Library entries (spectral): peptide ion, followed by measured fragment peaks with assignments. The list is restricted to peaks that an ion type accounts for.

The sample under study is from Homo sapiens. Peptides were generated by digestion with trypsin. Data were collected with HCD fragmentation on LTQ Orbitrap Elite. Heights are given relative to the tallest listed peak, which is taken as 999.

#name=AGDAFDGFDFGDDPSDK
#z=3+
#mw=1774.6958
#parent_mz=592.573
[120.081 999] <immonium F>
[129.066 47] <b2>
[129.102 26] <y1-H2O>
[145.061 16] <internal-GD-CO>
[147.113 25] <y1>
[159.076 15] <internal-DA-CO>
[173.056 20] <internal-GD>
[177.103 48] <internal-GF-CO>
[187.072 19] <internal-DA>
[191.118 22] <internal-AF-CO>
[205.097 37] <internal-GF>
[219.113 19] <internal-AF>
[223.616 15] <y4 2+>
[235.108 95] <internal-FD-CO>
[244.093 157] <b3>
[262.141 62] <y2>
[263.103 76] <internal-FD>
[282.107 20] <internal-DPS-H2O>
[287.136 40] <a4>
[288.082 15] <internal-GDD>
[300.120 57] <internal-DPS>
[315.129 67] <b4>
[320.123 86] <internal-FDG>
[331.162 16] <y3-H2O>
[334.139 19] <internal-DAF>
[349.173 57] <y3>
[391.161 21] <internal-GDAF>
[415.146 16] <internal-DDPS>
[428.215 49] <y4-H2O>
[434.203 33] <a5>
[435.149 50] <internal-DGFD>
[440.684 15] <y8 2+>
[446.224 458] <y4>
[462.199 38] <b5>
[559.218 18] <b6-H2O>
[561.250 88] <y5>
[577.228 24] <b6>
[616.235 21] <b7-H2O>
[634.247 26] <b7>
[676.279 66] <y6>
[715.291 20] <y7-H2O>
[733.300 279] <y7>
[880.365 96] <y8>
[896.345 30] <b9>
[977.387 19] <y9-H2O>
[995.391 69] <y9>
Conf.: confident, 99%

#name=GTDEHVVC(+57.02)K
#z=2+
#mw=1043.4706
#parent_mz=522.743
[129.102 518] <y1-H2O>
[130.086 341] <y1-NH3>
[131.081 391] <a2>
[133.043 275] <immonium C(cam)>
[141.066 271] <b2-H2O>
[147.113 523] <y1>
[159.076 237] <b2>
[209.140 82] <internal-HV-CO>
[217.082 95] <internal-TD>
[237.134 128] <internal-HV>
[245.076 105] <internal-DE>
[249.098 83] <internal-EH-H2O>
[256.093 309] <b3-H2O>
[260.106 87] <internal-VC(+57.02)>
[267.108 115] <internal-EH>
[274.103 99] <b3>
[289.133 162] <y2-H2O>
[290.114 111] <y2-NH3>
[307.143 999] <y2>
[321.673 226] <y5 2+>
[336.201 94] <internal-HVV>
[348.165 61] <internal-EHV-H2O>
[359.176 53] <internal-VVC(+57.02)>
[366.180 111] <internal-EHV>
[377.188 201] <y6-H2O 2+>
[382.136 232] <internal-DEH>
[386.194 98] <y6 2+>
[406.211 582] <y3>
[443.707 308] <y7 2+>
[481.204 270] <internal-DEHV>
[485.226 57] <y8-H2O 2+>
[494.233 194] <y8 2+>
[505.283 438] <y4>
[512.208 234] <a5>
[513.737 303] <p-H2O 2+>
[540.204 438] <b5>
[611.277 276] <a6>
[621.263 154] <b6-H2O>
[639.272 603] <b6>
[642.338 430] <y5>
[710.344 114] <a7>
[720.329 91] <b7-H2O>
[738.342 356] <b7>
[753.373 67] <y6-H2O>
[771.387 157] <y6>
[870.383 44] <a8>
[886.408 392] <y7>
[898.372 75] <b8>
Conf.: confident, 99%

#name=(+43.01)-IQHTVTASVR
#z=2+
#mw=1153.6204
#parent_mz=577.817
[129.102 438] <a1>
[129.114 61] <immonium R>
[157.096 102] <b1>
[175.119 189] <y1>
[201.125 53] <internal-TV>
[221.103 113] <internal-HT-H2O>
[239.113 67] <internal-HT>
[268.128 111] <b2-NH3>
[422.215 78] <b3>
[426.737 272] <y8-H2O 2+>
[432.260 52] <y4>
[435.741 371] <y8 2+>
[481.761 92] <b9-H2O 2+>
[482.253 190] <b9-NH3 2+>
[490.766 197] <b9 2+>
[491.262 316] <y9-NH3 2+>
[499.780 57] <y9 2+>
[523.262 53] <b4>
[533.305 374] <y5>
[568.815 56] <p-H2O 2+>
[632.371 489] <y6>
[733.419 999] <y7>
[852.460 81] <y8-H2O>
[870.477 750] <y8>
Conf.: fairly confident, 85%

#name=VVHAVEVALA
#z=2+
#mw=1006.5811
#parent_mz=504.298
[171.111 31] <internal-AV>
[185.127 76] <y2-H2O>
[203.139 386] <y2>
[209.102 55] <internal-HA>
[237.135 33] <internal-VH>
[308.171 89] <internal-VHA>
[336.204 278] <b3>
[379.245 56] <a4>
[407.240 438] <b4>
[437.213 103] <internal-HAVE>
[495.779 101] <p-NH3 2+>
[506.308 405] <b5>
[635.351 999] <b6>
[734.418 874] <b7>
[777.459 94] <a8>
[805.455 656] <b8>
Conf.: confident, 99%

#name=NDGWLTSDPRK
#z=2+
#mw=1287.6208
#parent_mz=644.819
[129.102 29] <y1-H2O>
[130.086 13] <y1-NH3>
[147.112 16] <y1>
[159.091 189] <immonium W>
[202.083 57] <a2>
[213.050 32] <b2-NH3>
[216.114 43] <internal-GW-CO>
[230.077 345] <b2>
[244.108 72] <internal-GW>
[254.161 50] <internal-PR>
[269.086 10] <b3-H2O>
[270.072 33] <b3-NH3>
[287.098 233] <b3>
[357.190 10] <internal-GWL>
[359.133 43] <internal-DGW>
[382.255 16] <y3-H2O>
[383.243 27] <y3-NH3>
[399.728 11] <y7-H2O 2+>
[400.266 999] <y3>
[408.732 12] <y7 2+>
[445.182 122] <a4>
[455.168 10] <b4-H2O>
[456.154 25] <b4-NH3>
[472.217 11] <internal-DGWL>
[473.176 94] <b4>
[515.292 14] <y4>
[530.284 36] <y9 2+>
[558.263 20] <a5>
[586.261 37] <b5>
[602.324 62] <y5>
[685.365 11] <y6-H2O>
[686.352 12] <y6-NH3>
[703.372 263] <y6>
[798.451 16] <y7-H2O>
[816.456 316] <y7>
[1002.540 44] <y8>
[1059.557 72] <y9>
Conf.: confident, 99%

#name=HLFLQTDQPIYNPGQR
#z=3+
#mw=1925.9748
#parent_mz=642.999
[120.080 136] <immonium F>
[136.076 216] <immonium Y>
[175.118 131] <y1>
[183.149 316] <internal-PI-CO>
[211.144 109] <internal-PI>
[217.081 111] <internal-TD>
[223.155 164] <a2>
[244.092 56] <internal-DQ>
[251.150 293] <b2>
[320.184 62] <b5 2+>
[361.701 49] <b6-H2O 2+>
[380.206 145] <b3-H2O>
[398.220 231] <b3>
[419.215 88] <b7-H2O 2+>
[440.223 119] <y4-NH3>
[457.250 519] <y4>
[472.748 170] <y8 2+>
[511.303 240] <b4>
[554.271 46] <y5-NH3>
[571.292 300] <y5>
[639.362 319] <b5>
[717.338 44] <y6-NH3>
[722.394 80] <b6-H2O>
[723.382 58] <b6-NH3>
[734.357 999] <y6>
[847.443 199] <y7>
[855.434 175] <b7>
[944.495 818] <y8>
[983.493 304] <b8>
[1055.523 85] <y9-NH3>
Conf.: confident, 99%